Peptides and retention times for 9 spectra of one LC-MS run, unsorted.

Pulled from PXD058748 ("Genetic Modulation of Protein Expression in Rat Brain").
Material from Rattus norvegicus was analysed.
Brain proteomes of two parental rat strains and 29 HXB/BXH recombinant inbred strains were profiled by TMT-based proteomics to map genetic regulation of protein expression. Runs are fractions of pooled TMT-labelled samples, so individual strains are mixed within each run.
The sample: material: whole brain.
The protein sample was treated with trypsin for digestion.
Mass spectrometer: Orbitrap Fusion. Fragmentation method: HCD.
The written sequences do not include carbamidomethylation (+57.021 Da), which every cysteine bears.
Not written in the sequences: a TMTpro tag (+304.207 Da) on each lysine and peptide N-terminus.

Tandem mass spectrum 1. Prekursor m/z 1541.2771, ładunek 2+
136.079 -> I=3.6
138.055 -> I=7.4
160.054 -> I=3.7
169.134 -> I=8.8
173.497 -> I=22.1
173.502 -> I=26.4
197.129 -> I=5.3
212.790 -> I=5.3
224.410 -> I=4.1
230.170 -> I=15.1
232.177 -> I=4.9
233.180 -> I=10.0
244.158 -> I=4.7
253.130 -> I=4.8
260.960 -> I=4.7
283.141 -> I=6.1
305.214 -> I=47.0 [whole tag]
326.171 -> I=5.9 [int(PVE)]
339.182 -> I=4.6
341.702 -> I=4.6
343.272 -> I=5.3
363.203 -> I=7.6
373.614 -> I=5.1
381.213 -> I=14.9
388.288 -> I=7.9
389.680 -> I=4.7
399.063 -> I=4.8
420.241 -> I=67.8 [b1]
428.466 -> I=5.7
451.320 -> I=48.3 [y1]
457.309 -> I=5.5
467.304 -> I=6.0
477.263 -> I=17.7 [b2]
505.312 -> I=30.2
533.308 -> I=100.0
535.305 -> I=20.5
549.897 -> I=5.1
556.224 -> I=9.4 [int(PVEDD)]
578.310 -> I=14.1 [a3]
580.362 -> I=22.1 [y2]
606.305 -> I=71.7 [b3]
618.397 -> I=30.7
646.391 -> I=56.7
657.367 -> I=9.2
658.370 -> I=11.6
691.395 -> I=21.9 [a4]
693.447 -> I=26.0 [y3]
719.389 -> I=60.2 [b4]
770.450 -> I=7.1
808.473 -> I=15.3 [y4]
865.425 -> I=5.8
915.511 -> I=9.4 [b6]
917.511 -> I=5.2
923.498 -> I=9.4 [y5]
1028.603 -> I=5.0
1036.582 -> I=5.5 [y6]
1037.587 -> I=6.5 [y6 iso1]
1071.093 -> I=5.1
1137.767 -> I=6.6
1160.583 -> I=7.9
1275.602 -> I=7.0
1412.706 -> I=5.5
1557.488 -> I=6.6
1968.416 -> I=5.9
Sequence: DGELPVEDDIDLSDVELDDLEK (prob. 0.99)
Recorded at 93.0 min

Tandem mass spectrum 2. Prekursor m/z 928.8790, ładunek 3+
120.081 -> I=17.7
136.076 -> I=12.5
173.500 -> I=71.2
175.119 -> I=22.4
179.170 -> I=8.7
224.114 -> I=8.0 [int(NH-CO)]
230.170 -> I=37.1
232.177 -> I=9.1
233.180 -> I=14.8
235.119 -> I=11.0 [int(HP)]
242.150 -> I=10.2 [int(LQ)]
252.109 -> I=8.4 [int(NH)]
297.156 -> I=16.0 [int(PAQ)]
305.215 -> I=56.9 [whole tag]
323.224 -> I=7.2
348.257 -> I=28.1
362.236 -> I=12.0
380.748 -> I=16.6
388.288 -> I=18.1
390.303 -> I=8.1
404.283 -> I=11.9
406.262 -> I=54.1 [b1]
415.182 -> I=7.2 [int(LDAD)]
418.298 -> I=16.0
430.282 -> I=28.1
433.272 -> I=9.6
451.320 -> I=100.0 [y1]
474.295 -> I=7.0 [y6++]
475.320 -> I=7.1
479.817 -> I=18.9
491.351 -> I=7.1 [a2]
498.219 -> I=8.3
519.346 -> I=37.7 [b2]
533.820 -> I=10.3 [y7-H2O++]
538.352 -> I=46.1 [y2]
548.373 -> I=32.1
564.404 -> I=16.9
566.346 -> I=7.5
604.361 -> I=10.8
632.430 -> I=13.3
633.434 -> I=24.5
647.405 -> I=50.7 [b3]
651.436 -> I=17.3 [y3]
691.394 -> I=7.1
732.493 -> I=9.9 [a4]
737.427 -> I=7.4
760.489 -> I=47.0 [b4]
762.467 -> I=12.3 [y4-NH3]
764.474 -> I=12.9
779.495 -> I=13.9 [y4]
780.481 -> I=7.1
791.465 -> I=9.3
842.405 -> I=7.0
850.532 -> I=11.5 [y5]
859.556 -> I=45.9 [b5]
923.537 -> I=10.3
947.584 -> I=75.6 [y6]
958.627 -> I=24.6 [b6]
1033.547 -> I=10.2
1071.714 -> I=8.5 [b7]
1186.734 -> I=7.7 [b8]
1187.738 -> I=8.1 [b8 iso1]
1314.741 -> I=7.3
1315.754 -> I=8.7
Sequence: TLQLVVLDADTINHPAQLSK (prob. 0.99)
Recorded at 90.2 min

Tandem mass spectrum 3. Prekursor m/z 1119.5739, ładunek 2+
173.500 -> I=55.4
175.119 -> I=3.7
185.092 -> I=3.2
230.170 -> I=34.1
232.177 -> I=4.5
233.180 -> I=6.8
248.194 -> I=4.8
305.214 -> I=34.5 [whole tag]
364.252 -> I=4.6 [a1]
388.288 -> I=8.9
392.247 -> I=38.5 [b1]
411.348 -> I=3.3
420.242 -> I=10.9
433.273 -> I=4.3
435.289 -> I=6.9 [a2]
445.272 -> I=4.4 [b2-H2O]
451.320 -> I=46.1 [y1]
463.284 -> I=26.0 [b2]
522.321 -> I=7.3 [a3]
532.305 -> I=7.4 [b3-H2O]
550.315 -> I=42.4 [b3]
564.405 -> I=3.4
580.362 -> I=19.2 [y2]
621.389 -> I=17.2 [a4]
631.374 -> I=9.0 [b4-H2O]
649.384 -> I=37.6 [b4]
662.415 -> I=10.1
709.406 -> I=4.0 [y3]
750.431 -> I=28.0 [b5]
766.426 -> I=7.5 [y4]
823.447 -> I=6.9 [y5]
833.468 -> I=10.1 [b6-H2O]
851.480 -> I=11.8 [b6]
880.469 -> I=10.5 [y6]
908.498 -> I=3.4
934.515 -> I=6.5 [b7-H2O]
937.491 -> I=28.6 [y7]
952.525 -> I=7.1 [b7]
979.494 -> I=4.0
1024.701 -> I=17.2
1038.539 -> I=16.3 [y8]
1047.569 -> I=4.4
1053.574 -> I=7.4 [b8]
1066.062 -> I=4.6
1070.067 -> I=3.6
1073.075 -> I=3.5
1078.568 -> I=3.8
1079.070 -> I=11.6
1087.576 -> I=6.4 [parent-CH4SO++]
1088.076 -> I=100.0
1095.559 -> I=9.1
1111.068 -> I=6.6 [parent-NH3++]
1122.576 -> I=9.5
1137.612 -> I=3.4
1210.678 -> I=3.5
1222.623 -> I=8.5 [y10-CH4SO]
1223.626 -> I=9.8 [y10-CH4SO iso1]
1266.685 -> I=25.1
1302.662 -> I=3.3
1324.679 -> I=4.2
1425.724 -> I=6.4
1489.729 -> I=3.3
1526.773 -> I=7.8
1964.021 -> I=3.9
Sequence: SASVTTTTM(ox)TGGGGEEK (prob. 0.99)
Recorded at 29.6 min

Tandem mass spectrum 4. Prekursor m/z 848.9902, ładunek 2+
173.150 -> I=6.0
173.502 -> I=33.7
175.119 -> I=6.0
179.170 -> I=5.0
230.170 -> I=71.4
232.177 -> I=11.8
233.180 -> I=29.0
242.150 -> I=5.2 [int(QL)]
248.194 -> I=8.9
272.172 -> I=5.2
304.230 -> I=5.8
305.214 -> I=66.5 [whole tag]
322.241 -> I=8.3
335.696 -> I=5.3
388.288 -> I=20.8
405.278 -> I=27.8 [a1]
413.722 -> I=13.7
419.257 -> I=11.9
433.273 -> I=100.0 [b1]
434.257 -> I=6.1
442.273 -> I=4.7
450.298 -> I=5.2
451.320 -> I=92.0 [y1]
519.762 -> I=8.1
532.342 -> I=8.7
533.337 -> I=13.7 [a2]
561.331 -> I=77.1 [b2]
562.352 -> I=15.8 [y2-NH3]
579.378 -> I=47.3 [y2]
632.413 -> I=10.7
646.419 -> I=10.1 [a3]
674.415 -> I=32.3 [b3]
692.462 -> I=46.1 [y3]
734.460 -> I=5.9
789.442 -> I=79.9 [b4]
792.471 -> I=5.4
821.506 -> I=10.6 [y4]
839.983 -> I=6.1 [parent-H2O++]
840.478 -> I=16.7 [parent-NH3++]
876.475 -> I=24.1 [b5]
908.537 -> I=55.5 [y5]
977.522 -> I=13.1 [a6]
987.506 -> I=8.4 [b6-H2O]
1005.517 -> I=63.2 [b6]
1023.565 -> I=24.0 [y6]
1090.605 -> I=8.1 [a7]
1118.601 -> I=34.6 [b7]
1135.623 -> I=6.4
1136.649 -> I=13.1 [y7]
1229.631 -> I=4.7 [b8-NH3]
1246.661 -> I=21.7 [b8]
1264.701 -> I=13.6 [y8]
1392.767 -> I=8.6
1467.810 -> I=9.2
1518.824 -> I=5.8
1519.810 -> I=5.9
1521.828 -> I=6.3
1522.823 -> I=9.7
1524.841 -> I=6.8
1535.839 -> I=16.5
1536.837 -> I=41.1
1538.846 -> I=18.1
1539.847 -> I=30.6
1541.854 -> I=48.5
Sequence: QQLDSELQK (prob. 0.99)
Recorded at 38.6 min

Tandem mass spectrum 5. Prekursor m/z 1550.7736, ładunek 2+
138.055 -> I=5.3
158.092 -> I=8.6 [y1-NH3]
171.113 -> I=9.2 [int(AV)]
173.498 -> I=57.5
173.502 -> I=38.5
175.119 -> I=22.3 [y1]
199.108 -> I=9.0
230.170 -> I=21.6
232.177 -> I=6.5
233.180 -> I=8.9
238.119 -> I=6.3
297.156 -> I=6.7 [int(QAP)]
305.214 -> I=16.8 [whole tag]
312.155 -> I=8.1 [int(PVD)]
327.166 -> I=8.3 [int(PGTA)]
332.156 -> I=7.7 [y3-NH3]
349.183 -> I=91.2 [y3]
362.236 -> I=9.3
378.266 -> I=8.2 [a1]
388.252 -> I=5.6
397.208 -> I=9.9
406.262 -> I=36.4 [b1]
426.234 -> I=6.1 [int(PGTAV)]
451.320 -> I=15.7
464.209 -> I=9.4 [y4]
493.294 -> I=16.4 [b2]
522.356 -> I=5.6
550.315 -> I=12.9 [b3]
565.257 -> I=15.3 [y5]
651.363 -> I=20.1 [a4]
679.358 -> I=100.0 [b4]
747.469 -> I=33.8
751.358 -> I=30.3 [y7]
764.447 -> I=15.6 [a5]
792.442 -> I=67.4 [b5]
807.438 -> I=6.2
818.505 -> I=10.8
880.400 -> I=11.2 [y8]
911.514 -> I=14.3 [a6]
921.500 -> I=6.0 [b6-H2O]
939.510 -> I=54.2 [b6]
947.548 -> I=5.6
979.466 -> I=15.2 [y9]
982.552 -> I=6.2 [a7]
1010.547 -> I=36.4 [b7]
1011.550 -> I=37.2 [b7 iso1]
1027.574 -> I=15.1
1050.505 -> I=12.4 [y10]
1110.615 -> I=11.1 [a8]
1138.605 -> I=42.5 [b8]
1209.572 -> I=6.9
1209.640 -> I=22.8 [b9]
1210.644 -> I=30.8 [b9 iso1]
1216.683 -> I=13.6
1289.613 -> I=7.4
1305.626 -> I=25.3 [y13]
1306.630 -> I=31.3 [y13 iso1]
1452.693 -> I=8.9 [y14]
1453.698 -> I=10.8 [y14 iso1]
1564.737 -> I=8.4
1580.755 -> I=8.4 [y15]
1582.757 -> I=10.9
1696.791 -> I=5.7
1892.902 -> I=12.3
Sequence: TSGELFAQAPVDQFPGTAVESVTDSSR (prob. 0.99)
Recorded at 87.9 min

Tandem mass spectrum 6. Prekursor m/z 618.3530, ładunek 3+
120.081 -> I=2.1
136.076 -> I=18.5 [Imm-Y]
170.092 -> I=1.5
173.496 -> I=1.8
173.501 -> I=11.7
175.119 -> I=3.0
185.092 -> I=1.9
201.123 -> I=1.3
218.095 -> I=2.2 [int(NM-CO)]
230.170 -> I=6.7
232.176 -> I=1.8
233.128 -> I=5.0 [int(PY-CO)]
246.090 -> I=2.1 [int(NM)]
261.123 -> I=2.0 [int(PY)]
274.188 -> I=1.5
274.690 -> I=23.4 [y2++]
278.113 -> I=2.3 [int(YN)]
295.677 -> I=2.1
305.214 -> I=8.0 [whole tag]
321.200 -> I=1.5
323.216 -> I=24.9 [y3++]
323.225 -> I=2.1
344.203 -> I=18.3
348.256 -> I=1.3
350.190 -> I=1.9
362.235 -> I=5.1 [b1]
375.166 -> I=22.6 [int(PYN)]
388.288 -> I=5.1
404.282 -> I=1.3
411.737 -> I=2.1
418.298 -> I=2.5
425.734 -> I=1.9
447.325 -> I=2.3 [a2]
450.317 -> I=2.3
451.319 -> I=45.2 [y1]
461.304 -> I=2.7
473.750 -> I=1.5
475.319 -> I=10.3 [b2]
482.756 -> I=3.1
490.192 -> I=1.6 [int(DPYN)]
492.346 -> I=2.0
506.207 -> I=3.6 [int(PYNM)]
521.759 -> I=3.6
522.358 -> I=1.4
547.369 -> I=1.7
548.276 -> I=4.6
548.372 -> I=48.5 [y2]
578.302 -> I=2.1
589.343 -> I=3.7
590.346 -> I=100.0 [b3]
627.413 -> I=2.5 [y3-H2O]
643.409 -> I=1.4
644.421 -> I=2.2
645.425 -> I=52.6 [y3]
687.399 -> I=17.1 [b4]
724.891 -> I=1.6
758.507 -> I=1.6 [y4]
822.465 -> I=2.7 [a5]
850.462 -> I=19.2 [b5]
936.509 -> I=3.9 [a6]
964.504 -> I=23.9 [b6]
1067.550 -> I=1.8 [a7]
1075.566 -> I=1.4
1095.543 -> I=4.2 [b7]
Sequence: GLDPYNMLPPK (prob. 0.99)
Recorded at 77.3 min

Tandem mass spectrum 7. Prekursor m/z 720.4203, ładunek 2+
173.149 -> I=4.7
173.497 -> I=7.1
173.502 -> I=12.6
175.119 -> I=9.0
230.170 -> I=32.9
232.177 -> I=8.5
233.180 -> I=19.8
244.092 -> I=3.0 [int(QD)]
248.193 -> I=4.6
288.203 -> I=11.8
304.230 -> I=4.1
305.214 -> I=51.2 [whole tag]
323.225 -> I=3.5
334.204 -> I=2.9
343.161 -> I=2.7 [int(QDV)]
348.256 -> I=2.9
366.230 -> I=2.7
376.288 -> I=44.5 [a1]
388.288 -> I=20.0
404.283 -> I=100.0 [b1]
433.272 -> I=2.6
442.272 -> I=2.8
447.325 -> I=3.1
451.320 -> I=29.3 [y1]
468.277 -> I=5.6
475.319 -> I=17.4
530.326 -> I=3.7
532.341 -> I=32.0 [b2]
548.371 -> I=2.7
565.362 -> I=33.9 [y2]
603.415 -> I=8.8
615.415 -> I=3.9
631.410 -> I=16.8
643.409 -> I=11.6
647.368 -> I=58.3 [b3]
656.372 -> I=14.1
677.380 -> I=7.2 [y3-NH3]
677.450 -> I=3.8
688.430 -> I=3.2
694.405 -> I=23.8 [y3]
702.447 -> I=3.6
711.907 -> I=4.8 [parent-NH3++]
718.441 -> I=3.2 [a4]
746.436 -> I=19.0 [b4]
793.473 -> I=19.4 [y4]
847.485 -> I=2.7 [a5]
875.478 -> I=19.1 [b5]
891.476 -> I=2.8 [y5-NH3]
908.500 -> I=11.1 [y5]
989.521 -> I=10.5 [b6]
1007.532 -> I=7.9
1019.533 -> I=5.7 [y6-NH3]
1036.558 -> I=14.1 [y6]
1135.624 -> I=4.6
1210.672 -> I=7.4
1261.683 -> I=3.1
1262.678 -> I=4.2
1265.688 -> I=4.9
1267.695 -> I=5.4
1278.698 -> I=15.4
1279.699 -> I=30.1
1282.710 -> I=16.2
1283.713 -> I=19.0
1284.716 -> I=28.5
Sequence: VQDVENK (prob. 0.99)
Recorded at 26.3 min

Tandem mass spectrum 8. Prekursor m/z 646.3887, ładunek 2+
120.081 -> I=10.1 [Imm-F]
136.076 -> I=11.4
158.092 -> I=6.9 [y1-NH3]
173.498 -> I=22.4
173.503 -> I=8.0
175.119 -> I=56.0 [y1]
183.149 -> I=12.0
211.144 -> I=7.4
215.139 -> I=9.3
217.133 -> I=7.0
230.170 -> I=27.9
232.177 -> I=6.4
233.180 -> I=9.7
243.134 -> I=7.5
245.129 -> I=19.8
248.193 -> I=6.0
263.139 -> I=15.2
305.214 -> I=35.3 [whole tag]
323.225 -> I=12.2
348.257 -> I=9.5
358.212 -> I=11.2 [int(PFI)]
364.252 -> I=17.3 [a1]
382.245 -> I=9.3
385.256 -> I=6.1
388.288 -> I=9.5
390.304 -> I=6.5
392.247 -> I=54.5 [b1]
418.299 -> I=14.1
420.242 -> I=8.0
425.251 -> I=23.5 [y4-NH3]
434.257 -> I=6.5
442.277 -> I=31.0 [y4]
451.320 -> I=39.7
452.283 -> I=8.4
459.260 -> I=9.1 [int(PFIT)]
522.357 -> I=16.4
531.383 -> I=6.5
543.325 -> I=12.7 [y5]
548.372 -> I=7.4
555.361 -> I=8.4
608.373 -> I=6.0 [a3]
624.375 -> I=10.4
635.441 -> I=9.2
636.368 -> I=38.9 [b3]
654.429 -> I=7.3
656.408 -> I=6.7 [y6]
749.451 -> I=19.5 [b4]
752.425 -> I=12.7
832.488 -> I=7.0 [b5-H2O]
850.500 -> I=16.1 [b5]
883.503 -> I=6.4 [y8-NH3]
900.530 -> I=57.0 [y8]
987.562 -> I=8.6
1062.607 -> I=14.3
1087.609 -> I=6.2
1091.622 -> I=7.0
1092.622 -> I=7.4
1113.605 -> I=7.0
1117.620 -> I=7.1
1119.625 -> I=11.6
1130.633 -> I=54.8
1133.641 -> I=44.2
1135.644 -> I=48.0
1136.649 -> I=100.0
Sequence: SPFITPIGR (prob. 0.99)
Recorded at 55.7 min

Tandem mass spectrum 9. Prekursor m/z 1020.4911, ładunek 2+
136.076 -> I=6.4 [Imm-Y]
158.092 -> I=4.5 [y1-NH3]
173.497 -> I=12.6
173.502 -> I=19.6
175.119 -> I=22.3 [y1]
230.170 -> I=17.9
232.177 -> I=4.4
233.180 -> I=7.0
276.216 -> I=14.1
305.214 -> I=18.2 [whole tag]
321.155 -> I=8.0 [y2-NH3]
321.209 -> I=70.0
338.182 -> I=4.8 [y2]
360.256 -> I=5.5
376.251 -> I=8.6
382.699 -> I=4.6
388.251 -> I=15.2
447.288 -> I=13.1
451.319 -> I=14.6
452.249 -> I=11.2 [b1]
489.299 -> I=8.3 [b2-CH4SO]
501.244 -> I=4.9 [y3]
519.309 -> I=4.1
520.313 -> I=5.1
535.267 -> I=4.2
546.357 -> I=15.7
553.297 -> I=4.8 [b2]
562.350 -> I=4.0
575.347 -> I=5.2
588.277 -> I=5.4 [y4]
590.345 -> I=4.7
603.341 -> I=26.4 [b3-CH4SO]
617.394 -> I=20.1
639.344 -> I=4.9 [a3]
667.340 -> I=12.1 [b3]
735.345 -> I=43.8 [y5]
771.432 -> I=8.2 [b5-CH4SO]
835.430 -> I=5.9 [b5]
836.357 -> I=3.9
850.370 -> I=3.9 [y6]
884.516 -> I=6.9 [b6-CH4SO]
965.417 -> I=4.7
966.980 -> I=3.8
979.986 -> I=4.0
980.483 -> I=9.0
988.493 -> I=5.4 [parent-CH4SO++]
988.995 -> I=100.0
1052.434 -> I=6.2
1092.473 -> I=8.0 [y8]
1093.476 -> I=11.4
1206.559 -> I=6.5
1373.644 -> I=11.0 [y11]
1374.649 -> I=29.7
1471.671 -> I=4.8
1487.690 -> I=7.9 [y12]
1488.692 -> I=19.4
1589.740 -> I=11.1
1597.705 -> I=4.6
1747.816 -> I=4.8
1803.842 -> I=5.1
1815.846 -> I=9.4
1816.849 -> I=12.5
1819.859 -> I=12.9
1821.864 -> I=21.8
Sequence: M(ox)TNPAIQNDFSYYR (prob. 0.99)
Recorded at 47.9 min